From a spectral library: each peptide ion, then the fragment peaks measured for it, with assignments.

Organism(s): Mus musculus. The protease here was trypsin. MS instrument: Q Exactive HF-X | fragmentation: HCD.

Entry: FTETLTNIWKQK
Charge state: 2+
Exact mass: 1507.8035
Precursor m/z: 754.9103
m/z;Int.;Ion
110.072;392;
120.081;993;Imm-F
129.102;986;y1-H2O
130.065;151;
130.086;257;y1-NH3
136.076;731;
147.113;477;y1
159.092;368;Imm-W
173.128;161;
176.107;395;
186.088;165;
201.123;212;
213.087;193;
217.081;350;
221.128;653;a2
231.115;513;b2-H2O
235.144;221;
240.134;170;
245.076;999;
249.123;492;b2
257.159;229;y2-H2O
258.144;329;y2-NH3
275.171;280;y2
358.161;194;
360.155;289;b3-H2O
403.266;382;y3
427.183;199;
461.202;274;b4-H2O
479.216;161;b4
536.319;168;
566.328;214;y9^2+
576.797;214;
589.350;486;y4
623.324;179;
630.850;199;y10^2+
631.842;151;
633.336;159;
641.369;214;
669.342;307;
681.371;214;y11^2+
681.879;217;y11^2+ isotope
682.684;222;
683.017;250;
683.359;216;
713.897;472;
726.462;513;
733.377;153;
745.899;279;precursor-H2O^2+
816.476;263;y6
851.466;250;
859.465;163;
917.517;751;y7
949.458;174;
966.488;585;
991.178;155;
991.509;171;
1030.606;419;y8
1060.569;203;
1065.556;307;
1131.650;567;y9
1152.589;637;
1245.652;162;
1260.703;372;y10
1261.688;183;
Probability correct: 99%